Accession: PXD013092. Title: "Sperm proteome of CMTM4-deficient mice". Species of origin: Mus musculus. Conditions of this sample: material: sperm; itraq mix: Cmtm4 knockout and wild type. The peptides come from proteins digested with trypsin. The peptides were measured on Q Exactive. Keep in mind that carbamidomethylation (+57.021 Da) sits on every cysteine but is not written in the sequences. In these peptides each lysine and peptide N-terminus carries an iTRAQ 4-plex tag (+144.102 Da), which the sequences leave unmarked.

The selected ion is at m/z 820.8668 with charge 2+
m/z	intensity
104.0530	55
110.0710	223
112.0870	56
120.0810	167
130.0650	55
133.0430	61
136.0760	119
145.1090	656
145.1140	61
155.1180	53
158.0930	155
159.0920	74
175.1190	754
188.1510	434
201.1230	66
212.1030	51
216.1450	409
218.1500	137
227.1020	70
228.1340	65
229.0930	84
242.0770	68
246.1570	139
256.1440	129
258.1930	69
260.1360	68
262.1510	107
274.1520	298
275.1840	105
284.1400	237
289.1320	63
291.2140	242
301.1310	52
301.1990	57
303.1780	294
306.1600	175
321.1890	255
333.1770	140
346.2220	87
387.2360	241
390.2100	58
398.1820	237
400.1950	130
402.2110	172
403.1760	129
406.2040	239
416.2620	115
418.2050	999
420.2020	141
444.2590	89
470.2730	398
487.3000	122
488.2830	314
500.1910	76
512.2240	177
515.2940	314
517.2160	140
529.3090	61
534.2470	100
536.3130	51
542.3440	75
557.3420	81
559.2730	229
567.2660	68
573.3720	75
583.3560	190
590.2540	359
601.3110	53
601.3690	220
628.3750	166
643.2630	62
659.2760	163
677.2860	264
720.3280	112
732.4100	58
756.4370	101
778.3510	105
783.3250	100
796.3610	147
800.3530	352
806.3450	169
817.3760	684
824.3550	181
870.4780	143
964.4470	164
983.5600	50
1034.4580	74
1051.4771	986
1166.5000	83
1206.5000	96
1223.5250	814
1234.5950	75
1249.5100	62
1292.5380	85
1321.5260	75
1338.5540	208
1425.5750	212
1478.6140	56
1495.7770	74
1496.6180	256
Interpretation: ASN(+0.98)GDSFPWNNMR (very high)
Molecular formula: C67[13C]3H101N20[15N]O23S
Monoisotopic mass: 1639.7171 Da
Error: +1.2 ppm
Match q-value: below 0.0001
Neutral mass: 1639.719 Da
Residues whose order the peaks leave open: none
Fragment matches: 175.1190 y1; 306.1600 y2; 420.2020 y3; 534.2470 y4; 720.3280 y5; 817.3760 y6; 964.4470 y7; 1051.4771 y8; 1166.5000 y9; 1223.5250 y10; 1338.5540 y11; 1425.5750 y12; 216.1450 b1; 303.1780 b2; 418.2050 b3; 590.2540 b5; 677.2860 b6; 824.3550 b7; 158.0930 y1-NH3; 289.1320 y2-NH3; 403.1760 y3-NH3; 517.2160 y4-NH3; 800.3530 y6-NH3; 1034.4580 y8-NH3; 1206.5000 y10-NH3; 1321.5260 y11-NH3; 400.1950 b3-H2O; 659.2760 b6-H2O; 806.3450 b7-H2O; 188.1510 a1; 275.1840 a2; 390.2100 a3; 796.3610 a7; 229.0930 internal-NN; 256.1440 internal-PW-CO; 284.1400 internal-PW; 301.1310 internal-WN; 398.1820 internal-PWN; 512.2240 internal-PWNN; 643.2630 internal-PWNNM; 104.0530 M immonium; 112.0870 R-NH3 immonium; 120.0810 F immonium; 159.0920 W immonium; 145.1090 cleaved tag